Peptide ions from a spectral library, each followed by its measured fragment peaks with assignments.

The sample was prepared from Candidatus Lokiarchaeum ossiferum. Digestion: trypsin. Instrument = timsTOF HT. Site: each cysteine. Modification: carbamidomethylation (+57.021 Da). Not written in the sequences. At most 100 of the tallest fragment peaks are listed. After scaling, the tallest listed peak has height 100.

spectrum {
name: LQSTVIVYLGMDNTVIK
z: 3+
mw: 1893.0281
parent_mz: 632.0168
Ion m/z   Abund     label
877.446   100.0     y_8
990.534   25.1      y_9
741.450   24.7      b_7
820.422   21.9      y_7
642.381   17.7      b_6
689.388   13.8      y_6
628.361   13.3
624.370   12.9      b_6-H2O
1153.595  12.3      y_10
904.510   11.6      b_8
495.767   10.9      y_9 2+
648.352   10.1
724.431   8.9       b_7-NH3
500.307   8.8
574.348   8.6       y_5
511.288   8.5       b_5-H2O
625.362   8.3       b_6-NH3
610.353   7.6
401.236   7.3       internal-STVI
723.445   6.3       b_7-H2O
529.295   6.0       b_5
519.182   6.0
714.320   5.6
650.348   5.3
887.509   5.2
949.508   5.0
601.233   4.6
947.503   4.5
577.307   4.4       y_10 2+
731.336   4.3
606.361   4.1
704.349   4.1
472.318   3.9
761.433   3.9
430.200   3.9
886.506   3.8       b_8-H2O
614.387   3.8       a_6
492.249   3.7
705.424   3.7
452.761   3.6
774.416   3.6       y_14-H2O 2+
462.162   3.6       internal-MDNT
314.207   3.5       internal-TVI
877.416   3.5
643.392   3.5
724.414   3.4
436.714   3.3
600.261   3.2
371.727   3.1
402.199   3.1       y_7-NH3 2+
500.319   3.1
468.317   3.0
642.393   2.9
1253.665  2.9
1050.563  2.9
613.326   2.9
482.297   2.9
483.160   2.9
249.160   2.8
822.409   2.7
414.170   2.7
612.356   2.7
512.301   2.6
607.342   2.6
645.354   2.6
561.230   2.6
617.367   2.6
747.054   2.5
467.244   2.5
361.116   2.5       internal-MDN
741.421   2.5
663.379   2.5
948.528   2.5
805.437   2.4
455.281   2.3
412.192   2.3
529.165   2.3
562.244   2.3
668.310   2.3
371.735   2.3
494.288   2.3
763.428   2.3
573.240   2.3
787.426   2.3
579.318   2.2
844.396   2.2
334.207   2.2
454.297   2.2
525.307   2.2
641.372   2.2
260.173   2.2
281.118   2.2
624.386   2.2
456.294   2.2
271.128   2.2
490.242   2.2
577.800   2.2
657.131   2.2
460.313   2.1       y_4
495.341   2.1
}
P(correct): 0.99